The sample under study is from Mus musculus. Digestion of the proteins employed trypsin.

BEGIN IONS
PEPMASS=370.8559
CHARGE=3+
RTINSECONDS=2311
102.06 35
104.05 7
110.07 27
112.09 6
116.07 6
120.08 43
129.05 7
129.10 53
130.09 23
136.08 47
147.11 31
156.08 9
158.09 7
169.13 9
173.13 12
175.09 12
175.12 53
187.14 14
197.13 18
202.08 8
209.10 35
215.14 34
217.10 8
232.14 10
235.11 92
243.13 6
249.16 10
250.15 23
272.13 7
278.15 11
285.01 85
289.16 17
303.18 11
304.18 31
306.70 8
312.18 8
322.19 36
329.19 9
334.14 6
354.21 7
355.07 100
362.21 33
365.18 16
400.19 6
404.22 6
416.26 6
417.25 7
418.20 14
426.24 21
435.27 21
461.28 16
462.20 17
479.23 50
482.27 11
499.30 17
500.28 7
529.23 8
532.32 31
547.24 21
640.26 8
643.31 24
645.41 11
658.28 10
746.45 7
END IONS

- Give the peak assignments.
  y1 +R 175.12; y2 +N 289.16; y3 +E 418.20; y4 +E 547.24; b2 +HA 209.10; b3 +L 322.19; b4 +L 435.27; y1-NH3 158.09; y2-NH3 272.13; y3-H2O 400.19; y4-H2O 529.23; y5-H2O 658.28; b3-H2O 304.18; prec-NH3+++ 365.18; Imm-E 102.06; Imm-H 110.07; Imm-R-NH3 112.09

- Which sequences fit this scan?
  * HALLEEENR - almost certain

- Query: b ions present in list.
  b2, b3 and b4.

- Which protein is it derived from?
  Plexin-B2 (Plxnb2, B2RXS4), residues 1583 to 1591; number of other genes with the same peptide: 1.

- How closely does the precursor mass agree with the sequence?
  Calculated m/z: 370.8561; error: -0.6 ppm.